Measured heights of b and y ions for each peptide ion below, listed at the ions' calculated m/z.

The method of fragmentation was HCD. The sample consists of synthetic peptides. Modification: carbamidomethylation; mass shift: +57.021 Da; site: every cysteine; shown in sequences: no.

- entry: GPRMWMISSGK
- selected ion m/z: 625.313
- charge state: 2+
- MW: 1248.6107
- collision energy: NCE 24
ProductMz	Rel. Int.	Annotation
204.134	50	y2
291.166	50	y3
378.198	100	y4
872.427	100	b7
END

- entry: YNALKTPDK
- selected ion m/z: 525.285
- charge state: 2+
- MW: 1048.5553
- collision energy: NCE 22
ProductMz	Rel. Int.	Annotation
147.113	34	y1
262.140	4	y2
278.114	100	b2
349.151	63	b3
359.193	28	y3
386.732	22	y7++
443.753	60	y8++
452.232	2	b8++
460.240	45	y4
462.235	20	b4
588.335	41	y5
590.330	8	b5
691.377	14	b6
701.419	43	y6
772.456	81	y7
788.430	2	b7
886.499	10	y8
903.457	23	b8
END

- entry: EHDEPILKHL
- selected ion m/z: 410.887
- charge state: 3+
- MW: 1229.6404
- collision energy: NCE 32
ProductMz	Rel. Int.	Annotation
132.102	17	y1
255.674	5	y4++
267.109	20	b2
269.161	100	y2
304.619	2	b5++
360.742	14	y6++
382.136	18	b3
397.256	20	y3
510.340	38	y4
511.178	45	b4
608.231	12	b5
623.424	7	y5
720.477	5	y6
721.315	3	b6
END

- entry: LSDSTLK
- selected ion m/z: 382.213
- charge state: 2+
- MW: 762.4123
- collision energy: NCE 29
ProductMz	Rel. Int.	Annotation
147.113	10	y1
201.123	8	b2
260.197	14	y2
316.150	1	b3
361.245	6	y3
448.277	20	y4
504.230	2	b5
563.304	28	y5
650.336	100	y6
END

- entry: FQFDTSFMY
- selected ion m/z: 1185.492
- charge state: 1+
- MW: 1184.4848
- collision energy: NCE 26
ProductMz	Rel. Int.	Annotation
276.134	100	b2
313.122	14	y2
423.203	32	b3
460.190	9	y3
538.230	49	b4
547.222	4	y4
639.277	58	b5
648.270	11	y5
726.309	56	b6
763.297	5	y6
873.378	70	b7
910.365	22	y7
1004.418	60	b8
1038.424	3	y8
END

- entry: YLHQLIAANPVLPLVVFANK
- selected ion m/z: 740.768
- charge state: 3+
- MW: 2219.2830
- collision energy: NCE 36
ProductMz	Rel. Int.	Annotation
147.113	5	y1
261.156	20	y2
277.155	2	b2
332.193	21	y3
384.724	1	b6++
414.214	23	b3
420.242	7	b7++
444.271	13	y8++
455.761	7	b8++
479.261	48	y4
500.813	2	y9++
512.782	14	b9++
542.272	33	b4
561.309	11	b10++
578.330	36	y5
655.356	58	b5
677.398	30	y6
768.440	47	b6
790.482	14	y7
839.477	44	b7
871.522	2	b16++
887.535	100	y8
910.515	46	b8
1000.619	29	y9
1024.557	75	b9
1099.687	3	y10
1196.740	8	y11
1220.679	3	b11
END

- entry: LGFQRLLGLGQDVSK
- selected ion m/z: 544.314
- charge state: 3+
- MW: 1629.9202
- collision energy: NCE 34
ProductMz	Rel. Int.	Annotation
147.113	10	y1
171.113	14	b2
234.145	30	y2
301.674	5	b5++
333.213	16	y3
358.216	4	b6++
448.240	11	y4
576.299	4	y5
593.351	7	y11++
602.341	15	b5
633.320	40	y6
657.380	17	y12++
715.425	28	b6
730.915	32	y13++
746.404	7	y7
759.425	100	y14++
803.426	37	y8
828.509	7	b7
885.531	25	b8
916.510	5	y9
998.615	2	b9
1029.594	2	y10
END

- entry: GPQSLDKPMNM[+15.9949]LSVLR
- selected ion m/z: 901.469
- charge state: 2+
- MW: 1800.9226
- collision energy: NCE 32
ProductMz	Rel. Int.	Annotation
155.081	15	b2
175.119	23	y1
283.140	19	b3
288.203	9	y2
370.172	26	b4
387.271	6	y3
474.303	9	y4
483.256	15	b5
538.783	4	y9++
587.388	6	y5
598.283	34	b6
602.831	11	y10++
660.344	4	y11++
716.886	2	y12++
726.378	21	b7
734.423	4	y6
760.402	13	y13++
823.431	4	b8
824.431	2	y14++
848.466	9	y7
872.958	4	y15++
979.506	4	y8
1076.559	100	y9
1204.654	26	y10
1319.681	26	y11
1432.765	6	y12
1519.797	9	y13
1647.856	4	y14
END

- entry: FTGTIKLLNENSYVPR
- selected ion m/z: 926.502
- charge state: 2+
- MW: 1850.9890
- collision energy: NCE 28
ProductMz	Rel. Int.	Annotation
175.119	7	y1
249.123	13	b2
272.172	76	y2
306.145	4	b3
371.240	20	y3
407.193	38	b4
520.277	24	b5
534.303	8	y4
621.336	11	y5
648.372	17	b6
659.854	2	b12++
666.867	50	y11++
723.409	24	y12++
735.378	23	y6
761.456	56	b7
773.933	7	y13++
802.444	42	y14++
852.968	23	y15++
864.421	23	y7
874.540	32	b8
978.464	83	y8
988.583	6	b9
1091.548	98	y9
1117.625	5	b10
1204.632	100	y10
1231.668	2	b11
1318.700	2	b12
1332.727	64	y11
1445.811	10	y12
1546.859	2	y13
1580.832	11	b14
1603.880	5	y14
END